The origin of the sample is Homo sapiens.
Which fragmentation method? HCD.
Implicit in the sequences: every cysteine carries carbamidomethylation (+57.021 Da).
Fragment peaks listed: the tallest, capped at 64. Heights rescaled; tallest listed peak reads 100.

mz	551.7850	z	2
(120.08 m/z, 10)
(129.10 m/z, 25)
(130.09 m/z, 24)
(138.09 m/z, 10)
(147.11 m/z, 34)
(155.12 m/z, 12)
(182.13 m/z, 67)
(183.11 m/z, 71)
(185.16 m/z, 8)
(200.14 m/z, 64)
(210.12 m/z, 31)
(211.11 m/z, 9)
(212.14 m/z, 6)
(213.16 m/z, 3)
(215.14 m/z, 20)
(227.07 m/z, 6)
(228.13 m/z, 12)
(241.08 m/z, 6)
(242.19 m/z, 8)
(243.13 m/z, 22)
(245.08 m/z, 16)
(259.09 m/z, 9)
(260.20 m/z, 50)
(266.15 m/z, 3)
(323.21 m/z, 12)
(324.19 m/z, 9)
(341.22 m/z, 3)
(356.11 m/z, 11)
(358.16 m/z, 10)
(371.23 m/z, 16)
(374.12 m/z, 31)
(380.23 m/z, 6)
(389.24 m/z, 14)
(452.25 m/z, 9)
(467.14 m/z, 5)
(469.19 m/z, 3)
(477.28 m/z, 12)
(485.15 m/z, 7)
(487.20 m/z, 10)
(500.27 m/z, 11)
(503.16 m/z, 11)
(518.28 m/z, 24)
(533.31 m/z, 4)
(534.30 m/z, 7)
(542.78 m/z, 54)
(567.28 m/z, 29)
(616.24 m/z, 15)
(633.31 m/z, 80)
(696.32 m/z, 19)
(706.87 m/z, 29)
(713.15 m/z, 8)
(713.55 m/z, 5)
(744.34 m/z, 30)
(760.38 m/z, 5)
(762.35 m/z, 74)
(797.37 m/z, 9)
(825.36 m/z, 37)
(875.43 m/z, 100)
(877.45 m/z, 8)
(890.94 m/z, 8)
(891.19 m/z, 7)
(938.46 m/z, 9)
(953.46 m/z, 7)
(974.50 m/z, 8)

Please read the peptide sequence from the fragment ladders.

A precursor at m/z 551.7850 with charge 2+ means a neutral mass of 1101.555 Da.

Stepping through the y ions from the C-terminus, beginning from water plus a proton (19.018):
y1 147.11: +128.09 = K
y2 260.20: +113.09 = L/I
y3 389.24: +129.04 = E
y4 518.28: +129.04 = E
y5 633.31: +115.03 = D
y6 762.35: +129.04 = E
y7 875.43: +113.08 = L/I
y8 974.50: +99.07 = V
Mass difference, last y ion to MH+: 128.06 = Q

b series, read from the N-terminus, starting from a proton (1.007):
b2 228.13: +227.12 = a mass that would fit A + R, or L/I + N, or Q + V
b3 341.22: +113.09 = L/I

The spectrum matches QVLEDEELK, whose calculated mass is 1101.555 Da. The ladders do not distinguish L from I.

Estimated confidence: firm
Fragment matches:
129.10  y1-H2O
130.09  y1-NH3
147.11  y1
185.16  internal VL-CO
200.14  a2
210.12  b2-H2O
211.11  b2-NH3
213.16  internal VL
215.14  internal LE-CO
227.07  internal ED-H2O
228.13  b2
241.08  internal EE-H2O
242.19  y2-H2O
243.13  internal LE
245.08  internal ED
259.09  internal EE
260.20  y2
323.21  b3-H2O
324.19  b3-NH3
341.22  b3
356.11  internal EDE-H2O
358.16  internal LED
371.23  y3-H2O
374.12  internal EDE
389.24  y3
452.25  b4-H2O
487.20  internal LEDE
500.27  y4-H2O
503.16  internal EDEE
518.28  y4
542.78  prec-H2O++
567.28  b5-H2O
633.31  y5
696.32  b6-H2O
744.34  y6-H2O
762.35  y6
825.36  b7-H2O
875.43  y7
974.50  y8